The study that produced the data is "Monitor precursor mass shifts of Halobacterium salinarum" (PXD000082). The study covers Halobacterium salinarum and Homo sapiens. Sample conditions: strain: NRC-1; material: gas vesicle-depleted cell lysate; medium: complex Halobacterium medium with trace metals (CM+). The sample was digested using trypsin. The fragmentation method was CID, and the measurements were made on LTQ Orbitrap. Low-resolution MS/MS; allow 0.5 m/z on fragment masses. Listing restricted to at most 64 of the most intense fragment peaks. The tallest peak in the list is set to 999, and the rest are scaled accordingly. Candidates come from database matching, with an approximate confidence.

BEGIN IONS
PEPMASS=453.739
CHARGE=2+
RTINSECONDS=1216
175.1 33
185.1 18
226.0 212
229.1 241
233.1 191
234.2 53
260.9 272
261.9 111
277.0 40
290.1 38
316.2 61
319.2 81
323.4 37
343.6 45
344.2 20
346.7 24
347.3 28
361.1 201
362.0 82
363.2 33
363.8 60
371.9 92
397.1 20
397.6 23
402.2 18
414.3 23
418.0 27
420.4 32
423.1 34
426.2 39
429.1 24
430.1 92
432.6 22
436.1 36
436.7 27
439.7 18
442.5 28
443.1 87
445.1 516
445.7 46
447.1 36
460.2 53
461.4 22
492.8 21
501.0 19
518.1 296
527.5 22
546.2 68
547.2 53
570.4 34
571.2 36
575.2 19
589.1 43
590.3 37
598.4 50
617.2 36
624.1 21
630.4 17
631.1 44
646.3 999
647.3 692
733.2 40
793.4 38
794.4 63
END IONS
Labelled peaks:
175.1	y1 +R
361.1	y3 +AD
460.2	y4 +V
646.3	y6 +GE
260.9	b2 +LF
447.1	b4 +GE
546.2	b5 +V
617.2	b6 +A
443.1	y4-NH3
571.2	y5-H2O
429.1	b4-H2O
430.1	b4-NH3
233.1	a2
445.1	p-H2O(2+)
461.4	y4 iso1
Peptide: LFGEVADR (near certain, 99%)
Share of listed intensity explained: 46%
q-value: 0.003
From protein: Isochorismatase (entB, Q9HMH5)
Specificity: one end was not made by the enzyme
Order not shown by the fragments: L1-F2, G3-E4